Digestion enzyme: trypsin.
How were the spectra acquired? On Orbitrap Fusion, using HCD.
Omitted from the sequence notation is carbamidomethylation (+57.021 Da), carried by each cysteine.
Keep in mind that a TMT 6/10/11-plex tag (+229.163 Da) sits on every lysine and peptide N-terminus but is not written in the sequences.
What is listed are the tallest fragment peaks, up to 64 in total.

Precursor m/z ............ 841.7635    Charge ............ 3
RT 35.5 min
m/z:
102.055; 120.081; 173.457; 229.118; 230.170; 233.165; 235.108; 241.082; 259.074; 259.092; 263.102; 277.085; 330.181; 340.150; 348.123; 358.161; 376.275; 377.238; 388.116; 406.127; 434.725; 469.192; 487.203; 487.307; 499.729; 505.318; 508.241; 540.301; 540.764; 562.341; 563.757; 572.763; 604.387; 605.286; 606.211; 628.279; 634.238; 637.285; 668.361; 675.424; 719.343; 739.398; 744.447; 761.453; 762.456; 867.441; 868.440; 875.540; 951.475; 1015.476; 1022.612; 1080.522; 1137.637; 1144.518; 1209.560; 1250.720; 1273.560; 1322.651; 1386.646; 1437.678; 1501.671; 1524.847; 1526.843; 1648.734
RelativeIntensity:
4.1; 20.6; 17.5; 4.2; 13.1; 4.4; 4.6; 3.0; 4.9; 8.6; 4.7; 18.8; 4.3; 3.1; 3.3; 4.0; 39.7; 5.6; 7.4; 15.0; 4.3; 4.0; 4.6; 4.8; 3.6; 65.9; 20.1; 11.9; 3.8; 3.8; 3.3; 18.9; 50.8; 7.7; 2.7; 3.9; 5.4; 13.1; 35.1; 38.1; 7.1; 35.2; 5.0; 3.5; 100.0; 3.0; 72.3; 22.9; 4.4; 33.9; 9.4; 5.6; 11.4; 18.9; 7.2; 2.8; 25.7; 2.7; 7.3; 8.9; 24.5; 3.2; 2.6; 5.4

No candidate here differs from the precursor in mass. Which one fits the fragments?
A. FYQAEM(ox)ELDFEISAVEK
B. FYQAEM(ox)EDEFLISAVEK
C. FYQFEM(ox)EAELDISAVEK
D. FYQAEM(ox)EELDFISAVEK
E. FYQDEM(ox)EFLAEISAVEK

FYQAEM(ox)EELDFISAVEK, option D.

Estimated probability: 0.99
Fragment ions:
762.456 y5
868.440 b5
505.318 y2
604.387 y3
376.275 y1
675.424 y4
739.398 b4
668.361 b3
1015.476 b6
1273.560 b8
1501.671 b10
875.540 y6
120.081 immonium F
1144.518 b7
277.085 int. EM(ox)
406.127 int. EM(ox)E
230.170 intact tag
540.301 b2
1137.637 y8
1022.612 y7
1437.678 b10-CH4SO
259.092 int. EE
388.116 int. EM(ox)E-H2O
1386.646 b9
1209.560 b8-CH4SO
1080.522 b7-CH4SO
377.238 b1
1648.734 b11
744.447 y5-H2O
259.074 int. EM(ox)-H2O
487.307 y2-H2O
263.102 int. DF
487.203 int. EELD
235.108 int. DF-CO
951.475 b6-CH4SO
229.118 int. LD
102.055 immonium E
358.161 int. ELD
348.123 int. AEM(ox)
340.150 int. ELD-H2O
241.082 int. EE-H2O
1250.720 y9
1322.651 b9-CH4SO